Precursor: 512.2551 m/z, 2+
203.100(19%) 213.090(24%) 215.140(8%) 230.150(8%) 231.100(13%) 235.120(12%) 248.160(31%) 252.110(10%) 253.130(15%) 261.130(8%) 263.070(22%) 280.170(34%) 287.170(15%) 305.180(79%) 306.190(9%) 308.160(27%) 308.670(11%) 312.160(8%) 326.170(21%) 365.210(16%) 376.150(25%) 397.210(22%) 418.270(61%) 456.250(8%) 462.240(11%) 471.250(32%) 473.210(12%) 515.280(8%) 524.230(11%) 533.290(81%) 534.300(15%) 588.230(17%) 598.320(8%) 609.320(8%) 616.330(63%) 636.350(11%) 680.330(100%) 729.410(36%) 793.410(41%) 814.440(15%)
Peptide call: ETLM(+15.99)DLGTK
Certainty: almost certain
Other contenders: none close
Modified residues: oxidation on M4 | Precursor error: +0.2 ppm | Bonds covered: 6 of 8 | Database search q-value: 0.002 | From protein: Carbamoyl-phosphate synthase [ammonia], mitochondrial (Cps1, P07756) | Taxon: Rattus norvegicus | Order not fixed by the main ion series: E1-T2, T8-K9
Peak identities:
a2: 203.100
b2-H2O: 213.090
int TL: 215.140
y2-H2O: 230.150
b2: 231.100
y2: 248.160
int M(+15.99)D: 263.070
y3-H2O: 287.170
y3: 305.180
b3-H2O: 326.170
y7-CH4SO++: 365.210
y7++: 397.210
y4: 418.270
b4-H2O: 473.210
y5-H2O: 515.280
y5: 533.290
b5-H2O: 588.230
y6-CH4SO: 616.330
y6: 680.330
y7-CH4SO: 729.410
y7: 793.410

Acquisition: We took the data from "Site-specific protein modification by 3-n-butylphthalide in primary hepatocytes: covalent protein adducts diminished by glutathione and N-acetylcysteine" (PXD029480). The biological material was derived from Rattus norvegicus. The digestion used trypsin. The measurements were made on Q Exactive HF-X.